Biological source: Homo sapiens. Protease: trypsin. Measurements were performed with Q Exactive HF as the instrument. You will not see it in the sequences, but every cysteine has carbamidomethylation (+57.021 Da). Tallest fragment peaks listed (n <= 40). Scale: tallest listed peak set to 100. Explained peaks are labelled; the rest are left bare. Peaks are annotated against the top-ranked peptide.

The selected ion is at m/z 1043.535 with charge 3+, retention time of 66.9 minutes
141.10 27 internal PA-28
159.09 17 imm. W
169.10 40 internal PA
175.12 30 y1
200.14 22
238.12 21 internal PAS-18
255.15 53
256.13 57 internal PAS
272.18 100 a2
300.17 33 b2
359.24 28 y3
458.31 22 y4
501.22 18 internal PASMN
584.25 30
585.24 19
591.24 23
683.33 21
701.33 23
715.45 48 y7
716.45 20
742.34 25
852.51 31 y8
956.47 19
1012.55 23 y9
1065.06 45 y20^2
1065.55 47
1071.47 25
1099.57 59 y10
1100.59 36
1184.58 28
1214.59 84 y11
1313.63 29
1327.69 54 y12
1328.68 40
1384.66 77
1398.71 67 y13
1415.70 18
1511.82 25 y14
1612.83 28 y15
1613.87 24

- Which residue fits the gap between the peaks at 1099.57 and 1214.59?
  The residue mass of aspartate (D) is 115.03, which matches the gap of 115.02.

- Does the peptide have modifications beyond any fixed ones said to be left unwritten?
  Negative.

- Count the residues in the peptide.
  The peptide is 29 residues long.

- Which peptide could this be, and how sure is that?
  WLPASMNTVSTQSLTLAIDSCHGTVVALR (confident)